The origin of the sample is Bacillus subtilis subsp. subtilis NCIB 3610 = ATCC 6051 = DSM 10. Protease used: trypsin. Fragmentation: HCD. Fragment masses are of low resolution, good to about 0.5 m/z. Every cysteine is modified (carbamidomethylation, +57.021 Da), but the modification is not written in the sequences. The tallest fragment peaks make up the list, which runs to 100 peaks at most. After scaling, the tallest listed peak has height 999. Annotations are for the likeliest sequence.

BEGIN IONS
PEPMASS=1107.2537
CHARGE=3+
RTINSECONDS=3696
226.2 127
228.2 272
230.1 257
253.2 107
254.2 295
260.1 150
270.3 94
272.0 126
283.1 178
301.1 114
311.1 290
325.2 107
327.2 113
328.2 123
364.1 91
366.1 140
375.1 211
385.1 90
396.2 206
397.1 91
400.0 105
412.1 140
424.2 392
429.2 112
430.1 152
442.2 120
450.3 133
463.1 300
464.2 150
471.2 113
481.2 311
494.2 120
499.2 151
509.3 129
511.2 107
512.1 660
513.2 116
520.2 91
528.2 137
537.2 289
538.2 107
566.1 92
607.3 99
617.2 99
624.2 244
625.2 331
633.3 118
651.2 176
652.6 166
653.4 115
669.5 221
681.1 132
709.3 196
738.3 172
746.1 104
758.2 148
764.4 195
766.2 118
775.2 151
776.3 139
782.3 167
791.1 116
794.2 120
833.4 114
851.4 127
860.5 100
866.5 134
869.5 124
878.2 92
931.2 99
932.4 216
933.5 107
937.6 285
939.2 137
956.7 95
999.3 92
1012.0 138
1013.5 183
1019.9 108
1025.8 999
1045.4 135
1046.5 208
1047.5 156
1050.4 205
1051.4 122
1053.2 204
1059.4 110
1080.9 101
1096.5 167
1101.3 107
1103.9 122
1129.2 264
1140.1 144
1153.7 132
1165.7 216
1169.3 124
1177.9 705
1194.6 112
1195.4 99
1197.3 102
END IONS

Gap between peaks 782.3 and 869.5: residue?
Gap of 87.2 observed, consistent with residue mass 87.0 for serine (S).

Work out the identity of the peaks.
{"260.1": "y2", "375.1": "y3", "400.0": "b5", "481.2": "b6-H2O", "499.2": "b6", "512.1": "y4", "513.2": "y4 13C", "625.2": "y5", "651.2": "b8-H2O", "738.3": "y6", "775.2": "b16++", "782.3": "b9", "851.4": "b10-H2O", "866.5": "y7", "869.5": "b10", "937.6": "y8", "1012.0": "y17++", "1013.5": "b20++", "1025.8": "y28+++", "1050.4": "y9", "1051.4": "y9 13C", "1101.3": "precursor-H2O+++", "1129.2": "y19++", "1165.7": "y10", "1177.9": "y20++"}

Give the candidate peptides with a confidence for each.
GSTPGVGLISPPPHHDIYSIEDLAQLIHDLK (firm)

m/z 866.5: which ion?
The ion observed at m/z 866.5 is y7. It represents the last 7 residues (QLIHDLK), charge 1+.

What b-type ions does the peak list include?
b5, b6, b9, b10, b16 and b20.

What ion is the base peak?
m/z 1025.8, ion y28+++, the last 28 residues (PGVGLISPPPHHDIYSIEDLAQLIHDLK), charge 3+.

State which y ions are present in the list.
y2, y3, y4, y5, y6, y7, y8, y9, y10, y17, y19, y20 and y28.